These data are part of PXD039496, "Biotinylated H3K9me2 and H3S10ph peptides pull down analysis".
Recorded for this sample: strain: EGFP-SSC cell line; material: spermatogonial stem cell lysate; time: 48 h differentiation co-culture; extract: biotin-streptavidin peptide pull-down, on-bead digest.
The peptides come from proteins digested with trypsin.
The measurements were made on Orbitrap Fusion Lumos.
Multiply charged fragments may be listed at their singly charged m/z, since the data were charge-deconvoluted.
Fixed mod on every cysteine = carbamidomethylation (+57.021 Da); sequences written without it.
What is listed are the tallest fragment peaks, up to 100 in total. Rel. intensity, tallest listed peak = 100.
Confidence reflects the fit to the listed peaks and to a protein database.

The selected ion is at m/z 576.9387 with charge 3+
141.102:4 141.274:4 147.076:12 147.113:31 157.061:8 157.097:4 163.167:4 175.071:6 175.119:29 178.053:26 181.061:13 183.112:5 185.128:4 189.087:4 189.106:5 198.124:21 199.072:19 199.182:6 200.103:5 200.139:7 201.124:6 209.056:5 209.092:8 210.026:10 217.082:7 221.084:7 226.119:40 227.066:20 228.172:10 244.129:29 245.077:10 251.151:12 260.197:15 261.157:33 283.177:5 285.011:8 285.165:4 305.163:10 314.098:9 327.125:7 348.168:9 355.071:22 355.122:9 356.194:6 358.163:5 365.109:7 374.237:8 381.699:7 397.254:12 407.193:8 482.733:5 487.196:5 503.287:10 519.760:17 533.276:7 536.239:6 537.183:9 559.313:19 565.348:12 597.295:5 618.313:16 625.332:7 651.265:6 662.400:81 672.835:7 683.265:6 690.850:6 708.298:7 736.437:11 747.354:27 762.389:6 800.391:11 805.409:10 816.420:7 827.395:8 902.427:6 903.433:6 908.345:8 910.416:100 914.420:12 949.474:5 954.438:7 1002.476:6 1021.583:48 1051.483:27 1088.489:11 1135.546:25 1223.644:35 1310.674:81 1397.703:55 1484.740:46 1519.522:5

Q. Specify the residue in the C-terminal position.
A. Lysine, symbol K.

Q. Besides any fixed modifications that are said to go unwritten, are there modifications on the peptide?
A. No.

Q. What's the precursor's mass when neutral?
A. It comes to 1727.794 Da, via (m/z − 1.00728) × 3.

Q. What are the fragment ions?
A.
- 147.113: y1
- 217.082: a2
- 227.066: b2-H2O
- 245.077: b2
- 260.197: y2
- 314.098: b3-H2O
- 397.254: y3
- 690.850: y12-NH3²⁺
- 736.437: y6
- 800.391: y14²⁺
- 1021.583: y8
- 1223.644: y10
- 1310.674: y11
- 1397.703: y12
- 1484.740: y13

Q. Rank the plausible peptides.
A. {"EDSSSSDERPIEHLK": "very high, 99%"}

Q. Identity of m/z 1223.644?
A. m/z 1223.644, ion y10, the last 10 residues (SDERPIEHLK), charge 1+.

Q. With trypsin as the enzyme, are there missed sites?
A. No.

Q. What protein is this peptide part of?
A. Ifi202b (L0HCN1), residues 341 to 355.